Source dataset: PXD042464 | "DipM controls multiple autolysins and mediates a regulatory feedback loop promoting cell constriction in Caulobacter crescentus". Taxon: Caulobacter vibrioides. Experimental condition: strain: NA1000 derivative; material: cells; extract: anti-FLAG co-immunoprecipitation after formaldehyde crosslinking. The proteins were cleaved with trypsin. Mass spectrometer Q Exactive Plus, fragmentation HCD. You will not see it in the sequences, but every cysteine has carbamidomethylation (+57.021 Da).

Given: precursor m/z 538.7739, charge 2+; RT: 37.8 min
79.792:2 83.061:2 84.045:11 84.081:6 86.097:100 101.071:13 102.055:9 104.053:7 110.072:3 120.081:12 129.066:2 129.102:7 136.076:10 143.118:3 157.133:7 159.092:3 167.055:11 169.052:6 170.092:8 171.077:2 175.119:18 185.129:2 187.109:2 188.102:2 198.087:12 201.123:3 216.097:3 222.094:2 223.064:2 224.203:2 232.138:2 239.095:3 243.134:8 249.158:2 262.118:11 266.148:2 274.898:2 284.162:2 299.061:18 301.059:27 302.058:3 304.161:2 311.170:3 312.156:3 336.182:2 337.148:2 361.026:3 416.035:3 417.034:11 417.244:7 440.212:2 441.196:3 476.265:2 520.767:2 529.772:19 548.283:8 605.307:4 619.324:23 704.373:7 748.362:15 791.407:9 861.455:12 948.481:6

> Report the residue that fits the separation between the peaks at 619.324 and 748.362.
The gap is 129.038, which matches glutamate (E), residue mass 129.043.

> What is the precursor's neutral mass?
The calculation (m/z − 1.00728) × 2 returns 1075.533 Da.

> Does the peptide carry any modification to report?
No, there is none to report.

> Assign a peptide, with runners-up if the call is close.
QSLEAMLER
Probability: 0.99
Close rivals: n/a

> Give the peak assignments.
84.045: imm(E-18); 86.097: imm(L/I); 101.071: a1; 102.055: imm(E); 104.053: imm(M); 175.119: y1; 188.102: a2; 198.087: b2-18; 201.123: internal-SL; 216.097: b2; 243.134: internal-LE; 304.161: y2; 311.170: b3-18; 312.156: b3-17; 417.244: y3; 440.212: b4-18; 441.196: b4-17; 529.772: p-18(2+); 548.283: y4; 619.324: y5; 748.362: y6; 861.455: y7; 948.481: y8

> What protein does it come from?
Flagellar P-ring protein (flgI, P33979), residues 68 to 76.

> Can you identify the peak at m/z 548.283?
m/z 548.283 is labelled y4, which refers to the last 4 residues (MLER), charge 1+.

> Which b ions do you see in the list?
b2.